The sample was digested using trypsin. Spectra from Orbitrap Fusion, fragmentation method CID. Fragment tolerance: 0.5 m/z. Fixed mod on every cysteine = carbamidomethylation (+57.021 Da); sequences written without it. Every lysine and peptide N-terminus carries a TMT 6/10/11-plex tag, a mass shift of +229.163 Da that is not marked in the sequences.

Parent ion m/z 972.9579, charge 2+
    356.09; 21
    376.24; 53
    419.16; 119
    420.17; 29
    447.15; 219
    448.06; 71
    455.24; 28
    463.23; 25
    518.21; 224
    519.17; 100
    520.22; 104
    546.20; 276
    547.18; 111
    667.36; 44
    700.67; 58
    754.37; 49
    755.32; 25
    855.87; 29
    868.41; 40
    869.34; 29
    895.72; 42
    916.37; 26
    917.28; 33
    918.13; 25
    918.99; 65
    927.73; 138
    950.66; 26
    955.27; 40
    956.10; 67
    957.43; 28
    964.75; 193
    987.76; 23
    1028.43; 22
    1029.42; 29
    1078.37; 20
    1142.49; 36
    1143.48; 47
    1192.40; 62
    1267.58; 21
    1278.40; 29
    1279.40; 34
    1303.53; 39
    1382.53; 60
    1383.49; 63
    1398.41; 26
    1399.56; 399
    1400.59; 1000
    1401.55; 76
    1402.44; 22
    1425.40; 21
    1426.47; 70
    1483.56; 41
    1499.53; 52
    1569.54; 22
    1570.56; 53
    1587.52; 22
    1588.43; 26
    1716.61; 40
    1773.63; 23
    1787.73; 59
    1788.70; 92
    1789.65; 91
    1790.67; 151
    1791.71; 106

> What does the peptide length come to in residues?
13 amino acid residues.

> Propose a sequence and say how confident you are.
1. GCVPCNCNSFGSK | 99%

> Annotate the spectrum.
376.24  y1+
419.16  a2+
447.15  b2+
448.06  b2+ isotope
463.23  y2+
518.21  a3+
520.22  y3+
546.20  b3+
547.18  b3+ isotope
667.36  y4+
754.37  y5+
755.32  y5+ isotope
868.41  y6+
869.34  y6+ isotope
917.28  b6+
964.75  p-NH3++
1028.43  y7+
1142.49  y8+
1278.40  b9+
1382.53  y10-NH3+
1383.49  y10-NH3+ isotope
1399.56  y10+
1425.40  b10+
1569.54  b12+

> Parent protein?
Laminin subunit alpha-2 (LAMA2, P24043), residues 963 to 975.

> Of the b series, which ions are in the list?
b2, b3, b6, b9, b10 and b12.

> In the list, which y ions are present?
y1, y2, y3, y4, y5, y6, y7, y8 and y10.

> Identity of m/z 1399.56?
m/z: 1399.56 | Ion: y10+ | Description: the last 10 residues (PCNCNSFGSK), charge 1+